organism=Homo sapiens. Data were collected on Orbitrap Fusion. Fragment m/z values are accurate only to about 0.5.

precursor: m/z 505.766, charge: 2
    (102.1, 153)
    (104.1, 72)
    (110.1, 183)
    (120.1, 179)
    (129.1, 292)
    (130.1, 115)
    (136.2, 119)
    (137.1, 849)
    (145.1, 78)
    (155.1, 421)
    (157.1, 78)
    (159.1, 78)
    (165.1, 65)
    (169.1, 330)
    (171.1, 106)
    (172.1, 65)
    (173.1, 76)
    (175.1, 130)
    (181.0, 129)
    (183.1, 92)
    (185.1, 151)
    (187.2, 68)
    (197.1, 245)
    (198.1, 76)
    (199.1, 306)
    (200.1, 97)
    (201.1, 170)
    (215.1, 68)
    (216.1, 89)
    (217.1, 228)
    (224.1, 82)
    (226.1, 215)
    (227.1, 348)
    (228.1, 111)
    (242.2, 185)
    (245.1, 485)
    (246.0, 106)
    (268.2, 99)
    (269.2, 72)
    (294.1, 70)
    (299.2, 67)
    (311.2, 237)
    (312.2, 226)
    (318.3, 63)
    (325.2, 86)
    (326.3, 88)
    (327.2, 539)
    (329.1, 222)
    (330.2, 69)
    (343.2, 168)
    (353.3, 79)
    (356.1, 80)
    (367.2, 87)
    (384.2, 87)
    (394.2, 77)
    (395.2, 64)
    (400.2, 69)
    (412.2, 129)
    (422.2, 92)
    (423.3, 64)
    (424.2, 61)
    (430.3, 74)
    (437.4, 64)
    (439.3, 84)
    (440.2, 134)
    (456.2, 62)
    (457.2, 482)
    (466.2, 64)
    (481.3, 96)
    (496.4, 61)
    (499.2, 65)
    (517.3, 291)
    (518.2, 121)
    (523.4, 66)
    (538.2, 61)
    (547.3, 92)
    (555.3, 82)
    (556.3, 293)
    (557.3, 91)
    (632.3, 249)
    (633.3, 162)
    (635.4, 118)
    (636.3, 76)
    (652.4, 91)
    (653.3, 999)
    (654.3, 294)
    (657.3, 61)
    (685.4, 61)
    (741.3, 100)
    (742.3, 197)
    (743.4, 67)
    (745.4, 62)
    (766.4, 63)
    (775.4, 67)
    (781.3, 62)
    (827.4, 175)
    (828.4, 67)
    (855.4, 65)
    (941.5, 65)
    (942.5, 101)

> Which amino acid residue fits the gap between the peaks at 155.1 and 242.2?
A gap of 87.1 fits serine (S), residue mass 87.0.

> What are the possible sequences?
EDLPVNTSK(+8.01)
Confidence: 0.99

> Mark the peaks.
155.1 y1 | 242.2 y2 | 343.2 y3 | 457.2 y4 | 556.3 y5 | 653.3 y6 | 327.2 y6++ | 766.4 y7 | 245.1 b2 | 137.1 y1-H2O | 224.1 y2-H2O | 325.2 y3-H2O | 440.2 y4-NH3 | 538.2 y5-H2O | 635.4 y6-H2O | 227.1 b2-H2O | 102.1 a1 | 217.1 a2 | 557.3 y5 isotope | 654.3 y6 isotope

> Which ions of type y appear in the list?
y1, y2, y3, y4, y5, y6 and y7.

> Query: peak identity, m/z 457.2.
It is y4 at m/z 457.2: the last 4 residues (NTSK), charge 1+.